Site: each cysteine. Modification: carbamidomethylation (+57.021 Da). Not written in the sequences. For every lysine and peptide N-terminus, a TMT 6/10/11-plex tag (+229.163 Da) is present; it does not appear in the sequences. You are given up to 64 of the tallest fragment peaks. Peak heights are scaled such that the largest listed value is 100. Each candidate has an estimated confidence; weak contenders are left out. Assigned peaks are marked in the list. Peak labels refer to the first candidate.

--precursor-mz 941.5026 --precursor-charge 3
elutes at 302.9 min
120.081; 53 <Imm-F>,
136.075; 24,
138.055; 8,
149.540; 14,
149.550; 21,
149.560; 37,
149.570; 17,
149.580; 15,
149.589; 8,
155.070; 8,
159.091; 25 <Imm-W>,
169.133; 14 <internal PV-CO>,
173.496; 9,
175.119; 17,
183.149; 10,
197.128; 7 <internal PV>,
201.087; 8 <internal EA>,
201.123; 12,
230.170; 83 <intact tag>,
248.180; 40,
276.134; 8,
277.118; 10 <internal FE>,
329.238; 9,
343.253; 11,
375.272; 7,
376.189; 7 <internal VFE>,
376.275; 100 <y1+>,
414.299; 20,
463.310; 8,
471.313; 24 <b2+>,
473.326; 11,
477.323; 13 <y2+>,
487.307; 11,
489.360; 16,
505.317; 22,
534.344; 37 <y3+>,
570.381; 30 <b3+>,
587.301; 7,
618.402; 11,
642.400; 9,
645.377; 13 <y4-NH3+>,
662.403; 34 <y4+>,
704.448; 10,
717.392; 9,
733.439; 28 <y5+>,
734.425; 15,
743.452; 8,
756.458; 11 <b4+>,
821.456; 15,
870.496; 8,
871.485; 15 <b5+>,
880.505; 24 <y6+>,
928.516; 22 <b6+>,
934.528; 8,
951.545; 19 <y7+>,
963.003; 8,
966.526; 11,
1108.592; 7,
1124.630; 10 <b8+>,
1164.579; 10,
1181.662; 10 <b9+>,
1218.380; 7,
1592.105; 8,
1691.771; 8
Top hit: QIVWN[Deamidated]GPVGVFEWEAFAQGTK, 0.98
PTMs: deamidation on N5
Mass error: +0.5 ppm
Matched intensity: 53%
Bond coverage: 14 of 20
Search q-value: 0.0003
Precursor neutral mass: 2821.486 Da
Residues whose order the peaks leave open: Q1-I2, P7-V8, V10-E14

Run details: Sampled organism(s): Sus scrofa domesticus. Sample conditions: strain: Large White; material: myocardial tissue. Peptides were generated by digestion with trypsin. Tandem mass spectra were obtained on Orbitrap Fusion by means of HCD fragmentation.